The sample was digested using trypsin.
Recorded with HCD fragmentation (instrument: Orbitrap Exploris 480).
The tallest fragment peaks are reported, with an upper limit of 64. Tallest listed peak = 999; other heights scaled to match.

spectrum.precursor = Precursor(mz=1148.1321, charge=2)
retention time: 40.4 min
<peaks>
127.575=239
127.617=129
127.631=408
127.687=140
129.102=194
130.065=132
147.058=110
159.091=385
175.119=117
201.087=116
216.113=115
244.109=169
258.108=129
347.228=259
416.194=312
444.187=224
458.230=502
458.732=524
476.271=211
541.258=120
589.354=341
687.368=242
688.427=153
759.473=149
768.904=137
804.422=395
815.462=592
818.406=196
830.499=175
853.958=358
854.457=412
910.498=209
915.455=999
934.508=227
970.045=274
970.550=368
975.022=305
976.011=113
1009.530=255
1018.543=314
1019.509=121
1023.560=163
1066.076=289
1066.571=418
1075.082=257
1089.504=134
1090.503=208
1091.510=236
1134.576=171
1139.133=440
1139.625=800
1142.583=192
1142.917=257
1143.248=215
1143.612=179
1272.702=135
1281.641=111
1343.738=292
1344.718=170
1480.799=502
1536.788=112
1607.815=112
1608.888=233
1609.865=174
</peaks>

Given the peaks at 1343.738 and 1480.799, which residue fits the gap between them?
Gap: 137.061 | Match: histidine (H) | Residue mass: 137.059

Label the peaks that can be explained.
- y3, 347.23
- y4, 476.27
- y5, 589.35
- y6, 688.43
- y8, 830.50
- y12, 1272.70
- y13, 1343.74
- y14, 1480.80
- y15, 1608.89
- y18^2+, 970.05
- b7, 687.37
- b8, 815.46
- b10, 1023.56
- b12, 1281.64
- b15, 1536.79
- b15^2+, 768.90
- b16^2+, 804.42
- b17^2+, 853.96
- b18^2+, 910.50
- b19^2+, 975.02
- b20^2+, 1018.54
- b21^2+, 1075.08
- y1-H2O, 129.10
- b6-H2O, 541.26
- b9-H2O, 934.51
- b11-H2O, 1134.58
- b20-H2O^2+, 1009.53
- b21-H2O^2+, 1066.08
- b21-NH3^2+, 1066.57
- parent-H2O^2+, 1139.13
- parent-NH3^2+, 1139.63
- int AE, 201.09
- b17^2+ 13C, 854.46
- y18^2+ 13C, 970.55

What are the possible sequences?
LGADTTKKHAEEALAAVLESIK, probability 99%

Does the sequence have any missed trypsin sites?
Number missed: 2, directly after K7 and K8.